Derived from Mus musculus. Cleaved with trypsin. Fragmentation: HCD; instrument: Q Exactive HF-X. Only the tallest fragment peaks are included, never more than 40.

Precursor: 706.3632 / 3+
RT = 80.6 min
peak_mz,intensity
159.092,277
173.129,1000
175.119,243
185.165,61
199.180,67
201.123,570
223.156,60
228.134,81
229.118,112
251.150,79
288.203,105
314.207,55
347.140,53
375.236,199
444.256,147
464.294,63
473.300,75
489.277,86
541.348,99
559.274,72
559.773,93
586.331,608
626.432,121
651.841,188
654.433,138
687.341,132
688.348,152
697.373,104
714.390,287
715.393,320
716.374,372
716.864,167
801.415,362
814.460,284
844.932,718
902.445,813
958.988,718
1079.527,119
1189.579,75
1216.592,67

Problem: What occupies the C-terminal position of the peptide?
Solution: R (arginine).

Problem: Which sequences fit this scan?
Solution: SLLDSGLETAQDLRQDLSR, 99%

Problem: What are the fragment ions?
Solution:
173.129  a2
175.119  y1
201.123  b2
229.118  LD internal
314.207  b3
375.236  y3
444.256  y7^2
651.841  y11^2
801.415  y14^2
844.932  y15^2
902.445  y16^2
958.988  y17^2

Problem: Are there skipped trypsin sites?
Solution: The enzyme failed to cut after R14, giving a count of 1.